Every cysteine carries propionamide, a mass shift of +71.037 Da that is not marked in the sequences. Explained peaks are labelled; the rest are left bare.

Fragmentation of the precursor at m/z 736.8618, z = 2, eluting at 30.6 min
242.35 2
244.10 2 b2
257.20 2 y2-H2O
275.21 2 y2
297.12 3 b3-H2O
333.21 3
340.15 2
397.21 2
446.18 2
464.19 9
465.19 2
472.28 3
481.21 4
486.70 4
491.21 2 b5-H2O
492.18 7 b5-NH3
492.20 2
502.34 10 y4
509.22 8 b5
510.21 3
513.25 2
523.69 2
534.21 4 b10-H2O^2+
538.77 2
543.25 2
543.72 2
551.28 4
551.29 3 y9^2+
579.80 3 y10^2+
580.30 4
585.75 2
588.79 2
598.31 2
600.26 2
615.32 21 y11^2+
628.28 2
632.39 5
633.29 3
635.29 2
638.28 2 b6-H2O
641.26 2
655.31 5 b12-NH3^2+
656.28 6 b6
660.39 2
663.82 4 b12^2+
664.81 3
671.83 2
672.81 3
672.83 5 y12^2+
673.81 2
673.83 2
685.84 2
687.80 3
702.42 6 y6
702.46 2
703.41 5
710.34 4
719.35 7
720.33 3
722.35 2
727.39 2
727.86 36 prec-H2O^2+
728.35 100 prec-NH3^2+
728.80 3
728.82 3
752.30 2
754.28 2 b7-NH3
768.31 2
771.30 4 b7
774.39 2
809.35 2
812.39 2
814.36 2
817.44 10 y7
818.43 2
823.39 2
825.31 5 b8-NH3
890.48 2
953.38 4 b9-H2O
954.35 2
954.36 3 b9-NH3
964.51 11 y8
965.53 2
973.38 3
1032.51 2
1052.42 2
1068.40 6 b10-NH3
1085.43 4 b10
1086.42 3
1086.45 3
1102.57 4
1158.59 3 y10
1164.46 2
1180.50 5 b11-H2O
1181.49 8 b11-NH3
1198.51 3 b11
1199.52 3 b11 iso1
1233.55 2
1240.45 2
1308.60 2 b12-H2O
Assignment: QDAGHFDAENIKK
Match probability: 99%
Also possible: none found
Modifications: none | Precursor mass error: +2.4 ppm | Explained intensity: 64% | Precursor neutral mass: 1471.709 Da | Cleavage: one end was not made by the enzyme | Order not fixed by the main ion series: A8-E9

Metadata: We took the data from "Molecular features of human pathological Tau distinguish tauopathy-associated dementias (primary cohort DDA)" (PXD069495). The sample derives from Homo sapiens. Sample details: material: cerebral cortex; clinical group: chronic traumatic encephalopathy; extract: sarkosyl-insoluble fraction. Digestion enzyme: trypsin. Acquired on timsTOF Pro.